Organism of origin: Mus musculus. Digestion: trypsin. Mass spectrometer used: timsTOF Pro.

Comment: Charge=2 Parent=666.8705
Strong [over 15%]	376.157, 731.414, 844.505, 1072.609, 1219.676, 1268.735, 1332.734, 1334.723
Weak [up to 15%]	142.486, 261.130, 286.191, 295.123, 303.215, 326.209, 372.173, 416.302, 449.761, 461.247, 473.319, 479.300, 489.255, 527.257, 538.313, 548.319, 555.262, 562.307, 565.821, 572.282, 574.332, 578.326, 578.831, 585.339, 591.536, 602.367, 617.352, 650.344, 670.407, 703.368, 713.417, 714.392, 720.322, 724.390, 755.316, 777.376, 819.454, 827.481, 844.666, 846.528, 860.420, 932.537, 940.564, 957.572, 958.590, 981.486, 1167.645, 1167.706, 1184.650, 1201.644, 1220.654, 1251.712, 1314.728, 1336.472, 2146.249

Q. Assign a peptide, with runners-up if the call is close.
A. LM[Oxidation]DLLEEGLKR
Posterior probability: 99%
Not ruled out: -

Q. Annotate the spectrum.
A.
m/z 1332.73: p
m/z 844.51: y(7)
m/z 731.41: y(6)
m/z 1072.61: y(9)
m/z 376.16: b(3)
m/z 602.37: y(5)
m/z 827.48: y(7)-NH3
m/z 714.39: y(6)-NH3
m/z 473.32: y(4)
m/z 585.34: y(5)-NH3
m/z 261.13: b(2)
m/z 860.42: b(7)
m/z 1201.64: y(10)-H2O
m/z 957.57: y(8)
m/z 303.22: y(2)
m/z 416.30: y(3)
m/z 479.30: y(8)++
m/z 940.56: y(8)-NH3
m/z 286.19: y(2)-NH3

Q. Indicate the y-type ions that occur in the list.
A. y2, y3, y4, y5, y6, y7, y8 and y9.

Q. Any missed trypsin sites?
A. The missed-cleavage count is 1, with no cut after K10.